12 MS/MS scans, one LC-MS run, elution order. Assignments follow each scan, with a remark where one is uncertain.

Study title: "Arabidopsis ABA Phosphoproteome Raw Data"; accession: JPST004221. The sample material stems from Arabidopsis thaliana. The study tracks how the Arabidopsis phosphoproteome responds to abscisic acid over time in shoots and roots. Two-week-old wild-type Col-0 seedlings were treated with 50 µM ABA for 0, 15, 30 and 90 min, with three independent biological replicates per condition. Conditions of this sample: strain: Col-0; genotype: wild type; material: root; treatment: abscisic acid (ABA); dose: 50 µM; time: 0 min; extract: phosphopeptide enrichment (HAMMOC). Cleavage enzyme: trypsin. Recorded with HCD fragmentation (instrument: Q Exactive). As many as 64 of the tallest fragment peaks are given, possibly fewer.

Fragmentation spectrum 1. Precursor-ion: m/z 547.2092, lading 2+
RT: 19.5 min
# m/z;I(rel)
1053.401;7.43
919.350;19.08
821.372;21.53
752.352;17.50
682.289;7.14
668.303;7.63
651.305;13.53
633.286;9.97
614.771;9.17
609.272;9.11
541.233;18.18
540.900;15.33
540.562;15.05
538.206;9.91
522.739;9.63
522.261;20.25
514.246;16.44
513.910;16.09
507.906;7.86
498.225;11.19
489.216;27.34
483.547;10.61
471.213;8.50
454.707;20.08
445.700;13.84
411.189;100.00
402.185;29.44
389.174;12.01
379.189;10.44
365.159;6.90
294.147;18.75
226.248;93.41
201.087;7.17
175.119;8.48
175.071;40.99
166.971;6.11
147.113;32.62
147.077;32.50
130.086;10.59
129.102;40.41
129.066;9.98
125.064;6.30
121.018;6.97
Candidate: SSS(ph)TEDLM(ox)K
ID confidence: 0.98
Bonds covered: 6 of 8
Measured neutral mass: 1092.404 Da
Explained peaks: 147.11 -> y1, 294.15 -> y2, 522.26 -> y4, 651.31 -> y5, 752.35 -> y6, 919.35 -> y7, 175.07 -> b2, 129.10 -> y1-H2O, 130.09 -> y1-NH3, 633.29 -> y5-H2O, 821.37 -> y7-H3PO4, 411.19 -> y7-H3PO4++, 454.71 -> y8-H3PO4++, 147.08 -> a2, 498.23 -> p-H3PO4++, 538.21 -> p-H2O++

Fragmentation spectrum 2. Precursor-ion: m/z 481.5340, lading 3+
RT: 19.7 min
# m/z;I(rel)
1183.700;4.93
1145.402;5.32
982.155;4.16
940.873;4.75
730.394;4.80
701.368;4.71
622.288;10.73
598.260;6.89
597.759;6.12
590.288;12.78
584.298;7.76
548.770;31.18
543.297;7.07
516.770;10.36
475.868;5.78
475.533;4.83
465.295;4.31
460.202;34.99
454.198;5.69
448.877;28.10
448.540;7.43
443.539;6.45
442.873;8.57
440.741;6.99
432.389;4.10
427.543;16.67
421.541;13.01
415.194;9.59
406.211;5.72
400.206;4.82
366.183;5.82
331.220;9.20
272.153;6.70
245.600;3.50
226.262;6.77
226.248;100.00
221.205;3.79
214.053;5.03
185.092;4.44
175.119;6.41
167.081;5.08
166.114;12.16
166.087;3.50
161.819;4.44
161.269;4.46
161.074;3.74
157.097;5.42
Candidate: TM(ox)S(ph)M(ox)SHLPDRR
ID confidence: 0.95
Bonds covered: 5 of 10
Measured neutral mass: 1441.580 Da
Explained peaks: 175.12 -> y1, 331.22 -> y2, 166.11 -> y2++, 543.30 -> y4, 272.15 -> y4++, 440.74 -> y7++, 597.76 -> y9++, 548.77 -> y9-H3PO4++, 622.29 -> y10-H3PO4++, 185.09 -> b2-CH4SO, 448.88 -> p-H3PO4+++, 460.20 -> p-CH4SO+++, 475.53 -> p-H2O+++, 475.87 -> p-H2O+++ M+1, 598.26 -> y9++ M+1

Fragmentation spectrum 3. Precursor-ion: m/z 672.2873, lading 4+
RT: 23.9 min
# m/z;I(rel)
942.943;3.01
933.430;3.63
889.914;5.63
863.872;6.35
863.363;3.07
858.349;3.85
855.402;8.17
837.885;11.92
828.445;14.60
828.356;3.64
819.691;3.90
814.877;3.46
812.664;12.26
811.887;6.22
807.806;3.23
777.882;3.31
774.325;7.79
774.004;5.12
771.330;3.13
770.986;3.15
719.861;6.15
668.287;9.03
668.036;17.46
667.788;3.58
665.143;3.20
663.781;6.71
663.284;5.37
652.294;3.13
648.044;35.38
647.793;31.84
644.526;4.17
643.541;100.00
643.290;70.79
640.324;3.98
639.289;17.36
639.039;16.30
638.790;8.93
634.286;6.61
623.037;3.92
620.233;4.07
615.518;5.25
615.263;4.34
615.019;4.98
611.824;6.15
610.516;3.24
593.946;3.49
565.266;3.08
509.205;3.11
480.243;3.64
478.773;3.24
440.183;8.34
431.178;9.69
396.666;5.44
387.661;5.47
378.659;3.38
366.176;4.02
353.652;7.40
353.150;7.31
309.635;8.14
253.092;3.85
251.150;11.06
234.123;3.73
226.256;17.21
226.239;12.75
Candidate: IHDHDSSSSS(ph)DSEHEKPESPSALK
ID confidence: 0.65
Alternatives: IHDHDSSSS(ph)SDSEHEKPESPSALK [0.15]; IHDHDSSSSSDS(ph)EHEKPESPSALK [0.05]; IHDHDSS(ph)SSSDSEHEKPESPSALK [0.05]
Measured neutral mass: 2685.120 Da
Explained peaks for the first candidate: 828.45 -> y8, 478.77 -> y9++, 611.82 -> y11++, 719.86 -> y13++, 480.24 -> y13+++, 774.33 -> y21+++, 812.66 -> y22+++, 858.35 -> y23+++, 251.15 -> b2, 366.18 -> b3, 309.64 -> b5++, 353.15 -> b6++, 396.67 -> b7++, 440.18 -> b8++, 620.23 -> b16+++, 811.89 -> y15-H3PO4++, 855.40 -> y16-H3PO4++, 387.66 -> b7-H2O++, 431.18 -> b8-H2O++, 647.79 -> p-H3PO4++++, 667.79 -> p-H2O++++, 668.04 -> p-NH3++++, 648.04 -> p-H3PO4++++ M+1, 668.29 -> p-NH3++++ M+1

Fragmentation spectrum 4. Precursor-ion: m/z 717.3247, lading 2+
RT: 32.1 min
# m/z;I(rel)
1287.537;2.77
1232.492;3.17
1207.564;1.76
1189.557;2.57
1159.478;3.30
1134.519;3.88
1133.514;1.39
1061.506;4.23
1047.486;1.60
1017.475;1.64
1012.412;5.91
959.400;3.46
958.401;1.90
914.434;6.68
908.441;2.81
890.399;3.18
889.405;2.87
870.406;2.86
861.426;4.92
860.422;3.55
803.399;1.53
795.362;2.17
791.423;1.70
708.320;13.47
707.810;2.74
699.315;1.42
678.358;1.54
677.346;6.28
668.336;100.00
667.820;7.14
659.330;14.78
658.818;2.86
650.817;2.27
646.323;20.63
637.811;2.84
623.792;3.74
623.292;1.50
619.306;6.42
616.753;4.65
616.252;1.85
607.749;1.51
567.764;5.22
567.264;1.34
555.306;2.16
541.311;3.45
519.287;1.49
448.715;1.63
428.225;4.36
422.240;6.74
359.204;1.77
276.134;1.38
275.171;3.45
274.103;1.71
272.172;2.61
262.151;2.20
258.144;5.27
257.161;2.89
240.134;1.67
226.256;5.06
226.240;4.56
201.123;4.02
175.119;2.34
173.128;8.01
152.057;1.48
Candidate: RTTS(ph)LGSNDFQK
ID confidence: 0.95
Bonds covered: 6 of 11
Measured neutral mass: 1432.635 Da
Explained peaks: 275.17 -> y2, 422.24 -> y3, 795.36 -> y7, 908.44 -> y8, 359.20 -> b3, 1012.41 -> b9, 1159.48 -> b10, 1287.54 -> b11, 257.16 -> y2-H2O, 258.14 -> y2-NH3, 428.23 -> b4-H3PO4, 541.31 -> b5-H3PO4, 914.43 -> b9-H3PO4, 1061.51 -> b10-H3PO4, 1189.56 -> b11-H3PO4, 668.34 -> p-H3PO4++, 708.32 -> p-H2O++, 276.13 -> FQ internal

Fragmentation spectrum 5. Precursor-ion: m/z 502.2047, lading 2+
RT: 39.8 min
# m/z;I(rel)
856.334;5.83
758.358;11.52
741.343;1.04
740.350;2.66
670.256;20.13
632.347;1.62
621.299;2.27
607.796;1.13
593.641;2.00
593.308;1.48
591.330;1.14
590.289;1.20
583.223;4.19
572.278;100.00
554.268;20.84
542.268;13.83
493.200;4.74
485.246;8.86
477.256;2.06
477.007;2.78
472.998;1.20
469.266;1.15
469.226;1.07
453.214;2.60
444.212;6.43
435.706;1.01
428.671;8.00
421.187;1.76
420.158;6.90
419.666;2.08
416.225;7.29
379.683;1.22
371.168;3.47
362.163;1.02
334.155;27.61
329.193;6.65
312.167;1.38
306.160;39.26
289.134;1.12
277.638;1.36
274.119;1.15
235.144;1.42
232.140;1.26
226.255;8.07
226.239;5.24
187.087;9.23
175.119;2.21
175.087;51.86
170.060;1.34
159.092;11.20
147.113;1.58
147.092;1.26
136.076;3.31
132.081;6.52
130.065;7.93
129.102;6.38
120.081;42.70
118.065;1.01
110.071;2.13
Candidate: FWSS(ph)SPGR
ID confidence: 0.95
Bonds covered: 7 of 7
Measured neutral mass: 1002.395 Da
Explained peaks: 175.12 -> y1, 232.14 -> y2, 329.19 -> y3, 416.23 -> y4, 583.22 -> y5, 670.26 -> y6, 856.33 -> y7, 428.67 -> y7++, 334.16 -> b2, 421.19 -> b3, 312.17 -> y3-NH3, 485.25 -> y5-H3PO4, 572.28 -> y6-H3PO4, 758.36 -> y7-H3PO4, 379.68 -> y7-H3PO4++, 419.67 -> y7-H2O++, 420.16 -> y7-NH3++, 306.16 -> a2, 453.21 -> p-H3PO4++, 493.20 -> p-H2O++, 274.12 -> WS internal, 120.08 -> imm. F, 159.09 -> imm. W

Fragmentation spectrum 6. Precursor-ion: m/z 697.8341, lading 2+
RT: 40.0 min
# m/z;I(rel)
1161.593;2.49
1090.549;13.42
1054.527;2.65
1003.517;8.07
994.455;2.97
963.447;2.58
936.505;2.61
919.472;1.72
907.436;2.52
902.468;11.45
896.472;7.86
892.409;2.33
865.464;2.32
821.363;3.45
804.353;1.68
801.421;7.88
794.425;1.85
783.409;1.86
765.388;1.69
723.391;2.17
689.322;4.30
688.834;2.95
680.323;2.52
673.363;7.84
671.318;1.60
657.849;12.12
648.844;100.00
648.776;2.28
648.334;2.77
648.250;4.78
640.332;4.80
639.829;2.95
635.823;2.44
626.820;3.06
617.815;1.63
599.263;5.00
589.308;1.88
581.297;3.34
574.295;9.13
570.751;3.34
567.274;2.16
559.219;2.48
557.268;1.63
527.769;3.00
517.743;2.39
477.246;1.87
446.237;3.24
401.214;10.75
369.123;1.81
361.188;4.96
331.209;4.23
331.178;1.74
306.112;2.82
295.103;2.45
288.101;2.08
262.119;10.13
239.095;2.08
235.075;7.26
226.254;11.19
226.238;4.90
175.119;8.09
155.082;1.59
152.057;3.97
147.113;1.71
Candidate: FNVAAAPRS(ph)PER
ID confidence: 0.99
Bonds covered: 7 of 11
Measured neutral mass: 1393.654 Da
Explained peaks: 175.12 -> y1, 401.21 -> y3, 821.36 -> y6, 892.41 -> y7, 963.45 -> y8, 517.74 -> y9++, 567.27 -> y10++, 262.12 -> b2, 361.19 -> b3, 574.30 -> b6, 994.46 -> b9, 723.39 -> y6-H3PO4, 804.35 -> y6-NH3, 794.43 -> y7-H3PO4, 865.46 -> y8-H3PO4, 936.51 -> y9-H3PO4, 557.27 -> b6-NH3, 896.47 -> b9-H3PO4, 648.84 -> p-H3PO4++, 688.83 -> p-H2O++, 689.32 -> p-NH3++

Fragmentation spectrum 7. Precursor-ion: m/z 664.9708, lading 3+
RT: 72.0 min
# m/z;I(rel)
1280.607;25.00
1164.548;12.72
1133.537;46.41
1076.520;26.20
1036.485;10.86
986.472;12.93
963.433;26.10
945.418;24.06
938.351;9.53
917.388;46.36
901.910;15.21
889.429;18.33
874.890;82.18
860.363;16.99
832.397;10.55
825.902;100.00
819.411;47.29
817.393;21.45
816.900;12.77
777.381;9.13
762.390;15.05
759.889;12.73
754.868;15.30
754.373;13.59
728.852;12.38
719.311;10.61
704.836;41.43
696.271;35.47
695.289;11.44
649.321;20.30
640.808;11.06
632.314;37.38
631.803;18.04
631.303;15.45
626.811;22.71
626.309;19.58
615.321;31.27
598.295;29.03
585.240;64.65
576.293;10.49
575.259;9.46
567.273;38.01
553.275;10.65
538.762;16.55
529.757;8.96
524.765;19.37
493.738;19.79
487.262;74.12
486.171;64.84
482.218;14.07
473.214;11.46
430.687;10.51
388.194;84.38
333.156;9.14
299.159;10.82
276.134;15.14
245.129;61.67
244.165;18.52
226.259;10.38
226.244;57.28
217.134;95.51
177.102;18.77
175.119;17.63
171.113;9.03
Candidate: FPPPHQDGSLGFQVGSS(ph)R
ID confidence: 0.70
Alternatives: FPPPHQDGSLGFQVGS(ph)SR [0.30]
Measured neutral mass: 1991.891 Da
Explained peaks for the first candidate: 175.12 -> y1, 486.17 -> y4, 585.24 -> y5, 860.36 -> y7, 430.69 -> y7++, 917.39 -> y8, 874.89 -> y16++, 245.13 -> b2, 576.29 -> b5, 963.43 -> b9, 482.22 -> b9++, 1076.52 -> b10, 538.76 -> b10++, 1133.54 -> b11, 567.27 -> b11++, 1280.61 -> b12, 640.81 -> b12++, 704.84 -> b13++, 754.37 -> b14++, 388.19 -> y4-H3PO4, 487.26 -> y5-H3PO4, 615.32 -> y6-H3PO4, 695.29 -> y6-H2O, 696.27 -> y6-NH3, 762.39 -> y7-H3PO4, 819.41 -> y8-H3PO4, 728.85 -> y14-H3PO4++, 777.38 -> y15-H3PO4++, 825.90 -> y16-H3PO4++, 945.42 -> b9-H2O, 473.21 -> b9-H2O++, 529.76 -> b10-H2O++, 631.80 -> b12-H2O++, 817.39 -> b16-H2O++, 217.13 -> a2, 632.31 -> p-H3PO4+++, 171.11 -> LG internal, 276.13 -> FQ internal, 333.16 -> GFQ internal, 575.26 -> PPHQD internal, 754.87 -> b14++ M+1

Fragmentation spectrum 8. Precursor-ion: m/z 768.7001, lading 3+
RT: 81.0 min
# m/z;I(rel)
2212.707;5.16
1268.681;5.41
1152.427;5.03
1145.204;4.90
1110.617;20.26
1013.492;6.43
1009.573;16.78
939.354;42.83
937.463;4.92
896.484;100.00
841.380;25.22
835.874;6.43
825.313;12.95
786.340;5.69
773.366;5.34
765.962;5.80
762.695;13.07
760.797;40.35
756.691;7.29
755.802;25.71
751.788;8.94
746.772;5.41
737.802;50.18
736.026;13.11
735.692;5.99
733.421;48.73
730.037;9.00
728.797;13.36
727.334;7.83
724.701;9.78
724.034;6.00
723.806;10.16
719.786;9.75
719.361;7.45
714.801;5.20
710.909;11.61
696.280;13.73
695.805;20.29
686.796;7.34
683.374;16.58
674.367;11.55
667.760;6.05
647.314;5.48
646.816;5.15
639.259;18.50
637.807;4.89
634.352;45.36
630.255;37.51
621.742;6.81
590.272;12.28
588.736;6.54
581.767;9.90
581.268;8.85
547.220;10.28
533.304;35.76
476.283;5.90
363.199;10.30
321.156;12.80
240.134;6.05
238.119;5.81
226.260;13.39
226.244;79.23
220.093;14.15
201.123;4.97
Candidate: SRGS(ph)EVENPGTTLYVTGLSTR
ID confidence: 0.50
Alternatives: S(ph)RGSEVENPGTTLYVTGLSTR [0.50]
Source protein: RNA-binding (RRM/RBD/RNP motifs) family protein (At4g35785, F4JNU1)
Organism: Arabidopsis thaliana
Measured neutral mass: 2303.078 Da
Explained peaks for the first candidate: 363.20 -> y3, 476.28 -> y4, 533.30 -> y5, 634.35 -> y6, 733.42 -> y7, 896.48 -> y8, 1009.57 -> y9, 1110.62 -> y10, 1268.68 -> y12, 683.37 -> y13++, 825.31 -> b7, 939.35 -> b8, 547.22 -> b10++, 786.34 -> b14++, 835.87 -> b15++, 674.37 -> y13-H2O++, 727.33 -> b7-H3PO4, 841.38 -> b8-H3PO4, 588.74 -> b11-H2O++, 639.26 -> b12-H2O++, 695.81 -> b13-H2O++, 762.70 -> p-H2O+++, 201.12 -> VT internal

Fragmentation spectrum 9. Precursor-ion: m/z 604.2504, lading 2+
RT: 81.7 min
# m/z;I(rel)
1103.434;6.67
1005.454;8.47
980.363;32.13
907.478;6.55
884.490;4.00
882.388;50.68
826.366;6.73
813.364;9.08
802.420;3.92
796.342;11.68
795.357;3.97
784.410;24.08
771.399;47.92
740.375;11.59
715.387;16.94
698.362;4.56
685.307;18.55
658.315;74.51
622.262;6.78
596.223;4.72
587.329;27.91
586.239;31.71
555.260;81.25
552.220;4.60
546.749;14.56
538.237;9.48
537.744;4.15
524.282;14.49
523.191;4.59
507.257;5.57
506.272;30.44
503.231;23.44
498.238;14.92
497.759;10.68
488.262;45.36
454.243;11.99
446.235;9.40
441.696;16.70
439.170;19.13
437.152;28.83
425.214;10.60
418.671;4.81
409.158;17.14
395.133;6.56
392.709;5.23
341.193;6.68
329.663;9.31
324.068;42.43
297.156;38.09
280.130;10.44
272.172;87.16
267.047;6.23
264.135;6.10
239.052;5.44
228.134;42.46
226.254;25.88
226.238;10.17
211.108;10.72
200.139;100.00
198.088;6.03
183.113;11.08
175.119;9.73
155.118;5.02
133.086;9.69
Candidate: NLS(ph)QVFS(ph)PR
ID confidence: 0.99
Bonds covered: 7 of 8
Measured neutral mass: 1206.486 Da
Explained peaks: 175.12 -> y1, 272.17 -> y2, 439.17 -> y3, 586.24 -> y4, 685.31 -> y5, 813.36 -> y6, 980.36 -> y7, 228.13 -> b2, 395.13 -> b3, 523.19 -> b4, 622.26 -> b5, 341.19 -> y3-H3PO4, 488.26 -> y4-H3PO4, 587.33 -> y5-H3PO4, 715.39 -> y6-H3PO4, 795.36 -> y6-H2O, 796.34 -> y6-NH3, 882.39 -> y7-H3PO4, 441.70 -> y7-H3PO4++, 498.24 -> y8-H3PO4++, 211.11 -> b2-NH3, 297.16 -> b3-H3PO4, 425.21 -> b4-H3PO4, 524.28 -> b5-H3PO4, 200.14 -> a2, 555.26 -> p-H3PO4++

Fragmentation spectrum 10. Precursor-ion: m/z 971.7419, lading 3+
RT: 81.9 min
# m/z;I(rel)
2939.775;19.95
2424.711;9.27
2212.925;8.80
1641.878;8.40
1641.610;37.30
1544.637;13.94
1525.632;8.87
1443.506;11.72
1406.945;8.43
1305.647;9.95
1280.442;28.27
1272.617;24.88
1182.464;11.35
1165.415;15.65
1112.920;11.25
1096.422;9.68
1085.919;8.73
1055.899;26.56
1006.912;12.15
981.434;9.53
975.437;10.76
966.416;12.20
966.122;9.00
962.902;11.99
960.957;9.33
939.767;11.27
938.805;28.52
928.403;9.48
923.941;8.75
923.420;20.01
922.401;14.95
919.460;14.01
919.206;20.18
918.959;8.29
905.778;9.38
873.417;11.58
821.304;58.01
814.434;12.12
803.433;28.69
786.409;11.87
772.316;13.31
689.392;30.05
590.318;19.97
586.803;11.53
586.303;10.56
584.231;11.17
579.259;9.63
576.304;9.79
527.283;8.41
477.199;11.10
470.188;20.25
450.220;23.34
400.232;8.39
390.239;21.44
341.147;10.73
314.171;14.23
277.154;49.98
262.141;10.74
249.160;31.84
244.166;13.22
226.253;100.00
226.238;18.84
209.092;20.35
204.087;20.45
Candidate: LYIAEVNPDQEPTYDGM(ox)S(ph)NTESTDK
ID confidence: 0.70
Alternatives: LYIAEVNPDQEPTYDGM(ox)SNT(ph)ESTDK [0.25]
Measured neutral mass: 2912.204 Da
Explained peaks for the first candidate: 262.14 -> y2, 450.22 -> y4, 579.26 -> y5, 1165.42 -> y10, 1280.44 -> y11, 1443.51 -> y12, 1641.61 -> y14, 821.30 -> y14++, 1055.90 -> y18++, 1112.92 -> y19++, 277.15 -> b2, 390.24 -> b3, 590.32 -> b5, 689.39 -> b6, 803.43 -> b7, 1272.62 -> b11, 1182.46 -> y11-H3PO4, 772.32 -> y14-H3PO4++, 1006.91 -> y18-H3PO4++, 786.41 -> b7-NH3, 249.16 -> a2, 314.17 -> IAE internal, 341.15 -> PDQ internal, 470.19 -> PDQE internal, 477.20 -> PTYD internal

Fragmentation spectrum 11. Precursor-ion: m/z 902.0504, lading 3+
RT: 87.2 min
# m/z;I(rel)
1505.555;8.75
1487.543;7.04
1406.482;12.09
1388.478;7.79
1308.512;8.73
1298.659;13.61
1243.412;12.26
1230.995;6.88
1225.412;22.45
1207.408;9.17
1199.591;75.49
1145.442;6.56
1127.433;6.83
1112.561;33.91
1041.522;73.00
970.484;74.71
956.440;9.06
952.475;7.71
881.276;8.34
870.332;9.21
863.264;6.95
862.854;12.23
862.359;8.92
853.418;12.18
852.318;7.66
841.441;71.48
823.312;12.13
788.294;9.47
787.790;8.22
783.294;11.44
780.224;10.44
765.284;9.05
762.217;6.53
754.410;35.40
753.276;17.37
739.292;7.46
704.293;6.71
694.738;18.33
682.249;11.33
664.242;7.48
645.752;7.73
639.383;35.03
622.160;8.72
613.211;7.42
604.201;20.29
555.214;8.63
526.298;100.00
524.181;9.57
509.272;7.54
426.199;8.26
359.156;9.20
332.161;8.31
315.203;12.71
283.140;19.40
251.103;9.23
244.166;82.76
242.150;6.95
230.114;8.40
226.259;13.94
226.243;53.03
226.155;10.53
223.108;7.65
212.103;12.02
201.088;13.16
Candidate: SYS(ph)GM(ox)SATSSTSYVSAAESDLPNAPK
ID confidence: 0.90
Bonds covered: 16 of 25
Measured neutral mass: 2703.129 Da
Explained peaks: 244.17 -> y2, 315.20 -> y3, 526.30 -> y5, 639.38 -> y6, 754.41 -> y7, 841.44 -> y8, 970.48 -> y9, 1041.52 -> y10, 1112.56 -> y11, 1199.59 -> y12, 1298.66 -> y13, 251.10 -> b2, 622.16 -> b5, 780.22 -> b7, 881.28 -> b8, 1243.41 -> b12, 1406.48 -> b13, 1505.56 -> b14, 226.16 -> y2-H2O, 509.27 -> y5-NH3, 952.48 -> y9-H2O, 524.18 -> b5-H3PO4, 682.25 -> b7-H3PO4, 762.22 -> b7-H2O, 783.29 -> b8-H3PO4, 863.26 -> b8-H2O, 870.33 -> b9-H3PO4, 1145.44 -> b12-H3PO4, 1225.41 -> b12-H2O, 1308.51 -> b13-H3PO4, 1388.48 -> b13-H2O, 1487.54 -> b14-H2O, 223.11 -> a2, 201.09 -> AE internal, 212.10 -> PN internal, 230.11 -> SAA internal, 283.14 -> PNA internal, 359.16 -> SAAE internal

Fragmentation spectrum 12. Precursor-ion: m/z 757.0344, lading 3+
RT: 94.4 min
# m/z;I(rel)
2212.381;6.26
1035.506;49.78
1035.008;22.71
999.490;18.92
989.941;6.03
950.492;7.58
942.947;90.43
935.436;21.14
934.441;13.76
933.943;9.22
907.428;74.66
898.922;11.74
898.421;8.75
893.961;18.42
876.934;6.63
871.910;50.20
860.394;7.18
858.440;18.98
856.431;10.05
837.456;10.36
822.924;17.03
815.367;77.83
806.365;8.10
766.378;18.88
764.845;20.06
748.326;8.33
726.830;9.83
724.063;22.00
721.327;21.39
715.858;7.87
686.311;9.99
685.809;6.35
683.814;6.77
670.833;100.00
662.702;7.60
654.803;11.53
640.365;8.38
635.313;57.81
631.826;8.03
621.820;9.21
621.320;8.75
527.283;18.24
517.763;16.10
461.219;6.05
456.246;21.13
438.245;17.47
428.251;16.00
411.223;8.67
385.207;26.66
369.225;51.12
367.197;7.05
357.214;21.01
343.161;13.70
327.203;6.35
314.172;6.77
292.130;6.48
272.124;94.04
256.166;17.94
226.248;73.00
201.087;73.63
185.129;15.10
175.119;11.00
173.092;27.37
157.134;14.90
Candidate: AEALAALTSAFNSSPSSKS(ph)PPR
ID confidence: 0.95
Bonds covered: 12 of 21
Measured neutral mass: 2268.081 Da
Explained peaks: 175.12 -> y1, 369.23 -> y3, 935.44 -> y8, 685.81 -> y12++, 721.33 -> y13++, 764.85 -> y14++, 815.37 -> y15++, 871.91 -> y16++, 907.43 -> y17++, 942.95 -> y18++, 999.49 -> y19++, 1035.01 -> y20++, 201.09 -> b2, 272.12 -> b3, 385.21 -> b4, 456.25 -> b5, 527.28 -> b6, 640.37 -> b7, 438.25 -> y4-H3PO4, 837.46 -> y8-H3PO4, 715.86 -> y14-H3PO4++, 766.38 -> y15-H3PO4++, 806.37 -> y15-H2O++, 822.92 -> y16-H3PO4++, 898.42 -> y17-H2O++, 898.92 -> y17-NH3++, 893.96 -> y18-H3PO4++, 933.94 -> y18-H2O++, 934.44 -> y18-NH3++, 367.20 -> b4-H2O, 858.44 -> b18-H2O++, 173.09 -> a2, 357.21 -> a4, 428.25 -> a5, 157.13 -> AL-CO internal, 185.13 -> AL internal, 256.17 -> ALA internal, 314.17 -> EAL internal, 327.20 -> ALAA internal, 686.31 -> y12++ M+1, 1035.51 -> y20++ M+1